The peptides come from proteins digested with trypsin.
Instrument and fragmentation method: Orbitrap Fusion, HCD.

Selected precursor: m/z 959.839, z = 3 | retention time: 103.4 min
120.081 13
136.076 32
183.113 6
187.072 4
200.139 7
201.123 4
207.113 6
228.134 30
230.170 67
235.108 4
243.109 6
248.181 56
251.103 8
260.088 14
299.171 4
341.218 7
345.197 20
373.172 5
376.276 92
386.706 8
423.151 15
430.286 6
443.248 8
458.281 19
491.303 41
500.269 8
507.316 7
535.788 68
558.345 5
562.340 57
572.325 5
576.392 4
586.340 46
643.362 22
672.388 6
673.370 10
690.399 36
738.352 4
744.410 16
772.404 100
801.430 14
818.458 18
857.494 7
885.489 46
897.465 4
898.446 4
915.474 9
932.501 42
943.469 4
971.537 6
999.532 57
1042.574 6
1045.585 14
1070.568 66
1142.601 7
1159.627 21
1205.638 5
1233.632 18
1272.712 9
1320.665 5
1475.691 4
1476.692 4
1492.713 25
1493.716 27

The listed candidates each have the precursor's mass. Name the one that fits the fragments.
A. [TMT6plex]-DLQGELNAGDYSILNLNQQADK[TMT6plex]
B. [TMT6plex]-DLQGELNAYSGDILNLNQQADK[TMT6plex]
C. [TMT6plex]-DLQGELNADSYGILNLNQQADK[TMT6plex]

B fits best. Number of matched b and y ions: 18 for A, 20 for B and 18 for C.

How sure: firm
Explained peaks: 376.276 y1; 491.303 y2; 562.340 y3; 690.399 y4; 818.458 y5; 932.501 y6; 1045.585 y7; 1159.627 y8; 1272.712 y9; 345.197 b1; 458.281 b2; 586.340 b3; 643.362 b4; 772.404 b5; 885.489 b6; 999.532 b7; 1070.568 b8; 1233.632 b9; 1320.665 b10; 1492.713 b12; 672.388 y4-H2O; 673.370 y4-NH3; 801.430 y5-NH3; 915.474 y6-NH3; 1142.601 y8-NH3; 1475.691 b12-NH3; 430.286 a2; 558.345 a3; 744.410 a5; 857.494 a6; 971.537 a7; 1042.574 a8; 1205.638 a9; 187.072 internal GE; 200.139 internal LN-CO; 207.113 internal AY-CO; 228.134 internal LN; 235.108 internal AY; 243.109 internal NQ; 251.103 internal YS; 260.088 internal SGD; 299.171 internal LQG; 341.218 internal ILN; 373.172 internal SGDI; 423.151 internal YSGD; 136.076 Y immonium; 230.170 intact tag; 1476.692 b12-NH3 iso1; 1493.716 b12 iso1